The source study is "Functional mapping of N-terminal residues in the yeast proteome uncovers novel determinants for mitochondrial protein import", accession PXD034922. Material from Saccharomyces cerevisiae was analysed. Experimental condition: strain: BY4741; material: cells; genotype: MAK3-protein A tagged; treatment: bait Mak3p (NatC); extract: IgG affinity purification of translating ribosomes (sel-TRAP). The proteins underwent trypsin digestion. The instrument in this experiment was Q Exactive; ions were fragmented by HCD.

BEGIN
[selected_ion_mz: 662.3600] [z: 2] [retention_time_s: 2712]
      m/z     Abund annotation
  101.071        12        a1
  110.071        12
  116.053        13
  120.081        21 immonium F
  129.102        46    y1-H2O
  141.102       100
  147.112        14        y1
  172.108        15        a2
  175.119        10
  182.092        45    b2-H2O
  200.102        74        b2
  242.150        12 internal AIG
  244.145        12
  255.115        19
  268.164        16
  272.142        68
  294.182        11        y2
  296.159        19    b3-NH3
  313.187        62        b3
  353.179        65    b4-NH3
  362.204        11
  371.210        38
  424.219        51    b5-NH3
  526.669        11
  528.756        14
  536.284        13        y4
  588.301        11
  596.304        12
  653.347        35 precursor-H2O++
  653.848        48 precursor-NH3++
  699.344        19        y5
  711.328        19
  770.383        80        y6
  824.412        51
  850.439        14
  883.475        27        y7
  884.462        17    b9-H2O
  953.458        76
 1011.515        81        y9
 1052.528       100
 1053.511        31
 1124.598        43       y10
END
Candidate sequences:
  QAIGAIAYNQFK	0.90
Mods: none; Molecular formula: C61H94N16O17; Theoretical neutral mass: 1322.6983 Da; Intensity explained: 56%; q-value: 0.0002; Protein match: DNA-directed RNA polymerase III subunit RPC2 (RET1, P22276); Protein's organism: Saccharomyces cerevisiae